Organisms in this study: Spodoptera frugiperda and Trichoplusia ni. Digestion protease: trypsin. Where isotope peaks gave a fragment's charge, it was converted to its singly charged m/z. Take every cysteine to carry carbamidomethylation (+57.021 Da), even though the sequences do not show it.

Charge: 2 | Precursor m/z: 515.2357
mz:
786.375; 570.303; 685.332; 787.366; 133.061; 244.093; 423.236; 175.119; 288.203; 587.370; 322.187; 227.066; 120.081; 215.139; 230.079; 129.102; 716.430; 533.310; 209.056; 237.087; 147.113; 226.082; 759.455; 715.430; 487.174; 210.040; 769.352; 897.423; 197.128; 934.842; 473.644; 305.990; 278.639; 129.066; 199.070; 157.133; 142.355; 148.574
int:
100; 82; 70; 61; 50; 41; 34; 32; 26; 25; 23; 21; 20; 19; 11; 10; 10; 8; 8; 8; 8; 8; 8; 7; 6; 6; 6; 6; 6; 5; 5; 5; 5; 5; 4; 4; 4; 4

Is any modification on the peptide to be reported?
No modification to report.

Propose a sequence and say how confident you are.
DQTDFTFR (confident, 99%)

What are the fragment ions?
- 786.375: y6
- 570.303: y4
- 685.332: y5
- 244.093: b2
- 423.236: y3
- 175.119: y1
- 322.187: y2
- 227.066: b2-NH3
- 120.081: Imm-F
- 226.082: b2-H2O
- 769.352: y6-NH3

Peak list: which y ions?
y1, y2, y3, y4, y5 and y6.

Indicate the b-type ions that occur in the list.
b2.